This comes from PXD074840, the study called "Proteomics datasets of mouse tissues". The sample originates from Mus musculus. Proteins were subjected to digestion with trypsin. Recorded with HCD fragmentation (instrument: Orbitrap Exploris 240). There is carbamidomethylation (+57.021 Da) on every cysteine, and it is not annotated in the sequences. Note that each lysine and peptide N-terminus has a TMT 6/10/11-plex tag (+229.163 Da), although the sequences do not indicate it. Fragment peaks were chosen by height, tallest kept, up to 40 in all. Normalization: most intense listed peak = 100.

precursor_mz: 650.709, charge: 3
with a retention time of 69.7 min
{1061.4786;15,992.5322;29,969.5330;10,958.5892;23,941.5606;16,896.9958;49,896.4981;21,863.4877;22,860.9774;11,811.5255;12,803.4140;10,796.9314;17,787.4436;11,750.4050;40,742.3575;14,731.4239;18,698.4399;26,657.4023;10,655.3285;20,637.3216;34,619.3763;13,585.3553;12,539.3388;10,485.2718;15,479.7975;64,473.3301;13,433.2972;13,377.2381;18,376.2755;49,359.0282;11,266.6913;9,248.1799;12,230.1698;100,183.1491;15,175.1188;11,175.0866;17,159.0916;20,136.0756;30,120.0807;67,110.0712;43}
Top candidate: FMELLEPLSERK 99%
Chemical formula: C83[13C]8H150N18[15N]2O24S; Share of listed intensity explained: 54%; Backbone bonds with an ion: 7 of 11; Precursor neutral mass: 1949.105 Da
Labelled peaks:
* 230.1698 = intact tag
* 120.0807 = imm(F)
* 479.7975 = y6(2+)
* 376.2755 = y1
* 750.4050 = b4
* 637.3216 = b3
* 992.5322 = b6
* 958.5892 = y6
* 863.4877 = b5
* 731.4239 = y4-NH3
* 377.2381 = b1
* 941.5606 = y6-NH3
* 787.4436 = y11(2+)
* 657.4023 = y9(2+)
* 266.6913 = y2(2+)